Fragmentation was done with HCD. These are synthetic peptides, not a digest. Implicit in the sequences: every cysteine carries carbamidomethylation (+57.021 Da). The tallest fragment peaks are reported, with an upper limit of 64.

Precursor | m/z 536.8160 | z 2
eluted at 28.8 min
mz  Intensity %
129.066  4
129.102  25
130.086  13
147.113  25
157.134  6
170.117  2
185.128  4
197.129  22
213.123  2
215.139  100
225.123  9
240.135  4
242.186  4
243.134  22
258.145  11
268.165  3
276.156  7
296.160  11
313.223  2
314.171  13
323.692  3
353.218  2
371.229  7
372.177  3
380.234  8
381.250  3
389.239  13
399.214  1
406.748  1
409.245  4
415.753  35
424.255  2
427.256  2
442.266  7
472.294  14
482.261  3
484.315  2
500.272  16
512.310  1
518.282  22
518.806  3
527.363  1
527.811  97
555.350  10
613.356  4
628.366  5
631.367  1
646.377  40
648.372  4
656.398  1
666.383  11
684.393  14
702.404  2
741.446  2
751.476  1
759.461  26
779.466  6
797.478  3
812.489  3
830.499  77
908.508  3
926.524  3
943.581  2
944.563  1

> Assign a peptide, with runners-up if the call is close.
EIALKELEK - confident, 99%

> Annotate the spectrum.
{"129.10": "y1-H2O+", "130.09": "y1-NH3+", "147.11": "y1+", "157.13": "int(IA-CO)", "185.13": "int(IA)", "215.14": "a2+", "225.12": "b2-H2O+", "242.19": "int(LK)", "243.13": "b2+", "258.15": "y2-H2O+", "276.16": "y2+", "296.16": "b3-H2O+", "313.22": "int(ALK)", "314.17": "b3+", "323.69": "y5++", "371.23": "y3-H2O+", "372.18": "int(ELE)", "380.23": "y6++", "389.24": "y3+", "406.75": "y7-H2O++", "409.25": "b4-H2O+", "415.75": "y7++", "427.26": "b4+", "442.27": "int(ALKE)", "472.29": "y8++", "484.32": "int(LKEL)", "500.27": "y4-H2O+", "518.28": "y4+", "527.81": "precursor-H2O++", "555.35": "b5+", "628.37": "y5-H2O+", "646.38": "y5+", "656.40": "a6+", "666.38": "b6-H2O+", "684.39": "b6+", "741.45": "y6-H2O+", "759.46": "y6+", "779.47": "b7-H2O+", "797.48": "b7+", "812.49": "y7-H2O+", "830.50": "y7+", "908.51": "b8-H2O+", "926.52": "b8+", "943.58": "y8+"}

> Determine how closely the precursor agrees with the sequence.
The expected m/z is 536.8161, making the error -0.1 ppm.